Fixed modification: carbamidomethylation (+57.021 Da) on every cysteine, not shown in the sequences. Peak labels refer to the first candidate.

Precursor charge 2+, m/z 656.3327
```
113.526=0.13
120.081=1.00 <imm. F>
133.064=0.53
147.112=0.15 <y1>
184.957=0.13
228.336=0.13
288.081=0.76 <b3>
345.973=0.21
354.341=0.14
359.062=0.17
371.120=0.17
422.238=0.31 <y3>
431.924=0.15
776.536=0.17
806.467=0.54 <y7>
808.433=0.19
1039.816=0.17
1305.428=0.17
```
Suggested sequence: DGDFAGLTLFQK - high
Modified residues: none
Monoisotopic mass: 1310.6507 Da
Bond coverage: 4 of 11
Taxon: Flavobacterium johnsoniae
Measured neutral mass: 1310.651 Da

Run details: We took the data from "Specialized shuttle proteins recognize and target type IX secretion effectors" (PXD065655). The biological material was derived from Flavobacterium johnsoniae. The protease used was trypsin. The spectra were recorded on Q Exactive Plus. Note that fragments of known charge are reported as if singly charged.